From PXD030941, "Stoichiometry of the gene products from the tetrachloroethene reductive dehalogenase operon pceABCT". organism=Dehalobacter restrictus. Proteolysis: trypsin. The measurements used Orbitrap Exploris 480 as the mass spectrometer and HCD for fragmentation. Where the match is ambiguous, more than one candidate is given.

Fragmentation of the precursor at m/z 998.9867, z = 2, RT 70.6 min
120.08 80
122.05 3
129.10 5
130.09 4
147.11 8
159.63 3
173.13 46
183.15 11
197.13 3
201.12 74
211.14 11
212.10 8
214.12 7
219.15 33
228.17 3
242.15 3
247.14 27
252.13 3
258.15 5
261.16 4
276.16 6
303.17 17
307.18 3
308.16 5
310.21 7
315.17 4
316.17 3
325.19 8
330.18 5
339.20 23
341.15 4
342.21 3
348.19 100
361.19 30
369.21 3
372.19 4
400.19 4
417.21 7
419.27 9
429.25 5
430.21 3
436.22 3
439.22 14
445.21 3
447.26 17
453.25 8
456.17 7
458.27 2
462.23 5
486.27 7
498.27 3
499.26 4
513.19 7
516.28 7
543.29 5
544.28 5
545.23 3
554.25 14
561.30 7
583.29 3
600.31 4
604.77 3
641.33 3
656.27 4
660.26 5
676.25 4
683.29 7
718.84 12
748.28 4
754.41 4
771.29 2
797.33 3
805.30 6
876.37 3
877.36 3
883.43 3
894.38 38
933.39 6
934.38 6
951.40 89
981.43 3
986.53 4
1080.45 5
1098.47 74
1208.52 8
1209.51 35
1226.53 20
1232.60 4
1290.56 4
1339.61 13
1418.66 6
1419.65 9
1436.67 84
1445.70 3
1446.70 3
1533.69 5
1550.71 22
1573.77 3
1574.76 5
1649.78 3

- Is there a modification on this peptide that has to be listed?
  Modifications to report: none.

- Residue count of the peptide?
  Length: 17 residues.

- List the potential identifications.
  SIFVNPLQFGPNEDYEK (confidence 99%)

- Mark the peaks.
  120.08 imm F; 129.10 y1-H2O; 130.09 y1-NH3; 147.11 y1; 173.13 a2; 183.15 internal-PL-CO; 201.12 b2; 211.14 internal-PL; 212.10 internal-NP; 214.12 internal-VN; 219.15 internal-FV-CO; 242.15 internal-LQ; 247.14 internal-FV; 258.15 y2-H2O; 261.16 internal-IF; 276.16 y2; 325.19 internal-NPL; 330.18 b3-H2O; 339.20 internal-PLQ; 341.15 internal-PNE; 348.19 b3; 361.19 internal-FVN; 419.27 a4; 429.25 b4-H2O; 430.21 internal-QFGP; 439.22 y3; 447.26 b4; 453.25 internal-NPLQ; 456.17 internal-PNED; 486.27 internal-PLQF; 543.29 b5-H2O; 544.28 b5-NH3; 554.25 y4; 561.30 b5; 604.77 y10-H2O^2; 641.33 b6-NH3; 683.29 y5; 718.84 y12^2; 748.28 internal-PNEDYE; 754.41 b7-NH3; 797.33 y6; 876.37 y7-H2O; 877.36 y7-NH3; 894.38 y7; 933.39 y8-H2O; 934.38 y8-NH3; 951.40 y8; 1080.45 y9-H2O; 1098.47 y9; 1208.52 y10-H2O; 1209.51 y10-NH3; 1226.53 y10; 1339.61 y11; 1418.66 y12-H2O; 1419.65 y12-NH3; 1436.67 y12; 1533.69 y13-NH3; 1550.71 y13; 1649.78 y14

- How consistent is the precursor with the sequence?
  m/z (calc) = 998.9862; error = +0.5 ppm.